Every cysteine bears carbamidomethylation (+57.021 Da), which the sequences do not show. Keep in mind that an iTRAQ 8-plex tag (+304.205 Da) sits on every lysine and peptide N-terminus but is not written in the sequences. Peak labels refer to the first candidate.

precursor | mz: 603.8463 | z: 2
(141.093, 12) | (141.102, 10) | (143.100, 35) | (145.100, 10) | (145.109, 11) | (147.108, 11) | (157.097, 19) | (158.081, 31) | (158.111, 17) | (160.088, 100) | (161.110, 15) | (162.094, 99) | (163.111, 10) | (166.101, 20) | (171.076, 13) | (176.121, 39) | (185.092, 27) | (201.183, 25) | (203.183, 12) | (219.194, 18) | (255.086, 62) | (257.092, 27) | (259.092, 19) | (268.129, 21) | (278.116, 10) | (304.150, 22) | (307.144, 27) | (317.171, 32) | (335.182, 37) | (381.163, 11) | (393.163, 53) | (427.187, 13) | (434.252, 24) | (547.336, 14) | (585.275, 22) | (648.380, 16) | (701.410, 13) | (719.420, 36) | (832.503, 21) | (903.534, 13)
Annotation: 304.150 -> y3, 434.252 -> b1, 547.336 -> b2, 648.380 -> b3, 701.410 -> b4-H2O, 719.420 -> b4, 832.503 -> b5, 903.534 -> b6
Hits:
1) EITALAPST - 99%
Modified residues: only the fixed ones
Precursor error: -2.5 ppm
Intensity explained: 15%
Backbone bonds with an ion: 6 of 8
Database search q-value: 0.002
Measured neutral mass: 1205.678 Da
Specificity: one end was not made by the enzyme
Order not fixed by the main ion series: P7-T9

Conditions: The sample was prepared from Homo sapiens. Conditions of this sample: material: uterosacral ligament connective tissue. The protease used was trypsin. Tandem mass spectra were obtained on Q Exactive.